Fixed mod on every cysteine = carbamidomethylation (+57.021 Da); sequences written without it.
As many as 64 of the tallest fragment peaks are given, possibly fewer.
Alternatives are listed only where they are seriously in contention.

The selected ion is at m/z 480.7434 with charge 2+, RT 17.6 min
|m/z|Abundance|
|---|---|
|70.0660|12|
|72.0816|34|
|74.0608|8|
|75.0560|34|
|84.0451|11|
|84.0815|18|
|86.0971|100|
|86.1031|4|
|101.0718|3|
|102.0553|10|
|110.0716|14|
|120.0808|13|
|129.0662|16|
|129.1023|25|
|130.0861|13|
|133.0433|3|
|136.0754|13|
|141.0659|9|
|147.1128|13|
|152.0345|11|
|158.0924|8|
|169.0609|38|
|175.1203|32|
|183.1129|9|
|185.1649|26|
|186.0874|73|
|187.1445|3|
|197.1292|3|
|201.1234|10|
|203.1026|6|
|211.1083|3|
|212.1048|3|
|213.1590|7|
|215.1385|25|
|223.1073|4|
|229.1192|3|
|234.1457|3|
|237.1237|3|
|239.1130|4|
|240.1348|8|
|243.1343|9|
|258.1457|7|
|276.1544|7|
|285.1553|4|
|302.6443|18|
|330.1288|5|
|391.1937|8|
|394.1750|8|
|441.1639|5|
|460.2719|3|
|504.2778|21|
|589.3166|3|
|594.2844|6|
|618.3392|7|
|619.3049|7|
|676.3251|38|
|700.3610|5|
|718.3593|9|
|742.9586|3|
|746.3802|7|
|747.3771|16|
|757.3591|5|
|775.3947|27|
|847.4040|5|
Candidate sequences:
- GQVGDLTDR | high
Calculated monoisotopic mass: 959.4672 Da
Error: +5.2 ppm
Matched intensity: 53%
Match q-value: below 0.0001
Protein match: Paramyosin (EmuJ_000763300, A0A068YCY6)
Taxon: Echinococcus multilocularis
Stretches of unproven order: G1-Q2, T7-D8
Peak identities:
72.0816	imm(V)
74.0608	imm(T)
84.0451	imm(Q-NH3)
86.0971	imm(L/I)
101.0718	imm(Q)
158.0924	a_2
169.0609	b_2-NH3
175.1203	y_1
186.0874	b_2
187.1445	internal LT-CO
197.1292	internal LT-H2O
201.1234	internal DL-CO
215.1385	internal LT
229.1192	internal DL
285.1553	b_3
391.1937	y_3
504.2778	y_4
619.3049	y_5
676.3251	y_6
775.3947	y_7

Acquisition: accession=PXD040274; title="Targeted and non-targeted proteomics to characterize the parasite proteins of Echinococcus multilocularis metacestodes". The sample originates from Echinococcus multilocularis. Proteolytic enzyme: trypsin. Peptide fragmentation: HCD.